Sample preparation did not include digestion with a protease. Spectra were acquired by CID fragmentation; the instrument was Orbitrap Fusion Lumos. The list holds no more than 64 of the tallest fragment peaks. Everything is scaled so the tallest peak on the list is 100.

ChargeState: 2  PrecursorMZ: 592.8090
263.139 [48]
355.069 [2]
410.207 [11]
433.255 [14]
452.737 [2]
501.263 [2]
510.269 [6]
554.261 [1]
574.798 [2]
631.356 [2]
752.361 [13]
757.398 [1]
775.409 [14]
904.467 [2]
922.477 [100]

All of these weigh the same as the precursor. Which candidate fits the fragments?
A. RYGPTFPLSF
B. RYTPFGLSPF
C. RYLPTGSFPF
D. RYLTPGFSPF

RYLPTGSFPF, labeled C.

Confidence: near certain, 99%
Peak labels: 263.139 y2, 410.207 y3, 433.255 b3, 452.737 b8-H2O++, 501.263 b9-H2O++, 510.269 b9++, 554.261 y5, 631.356 b5, 752.361 y7, 757.398 b7-H2O, 775.409 b7, 904.467 b8-H2O, 922.477 b8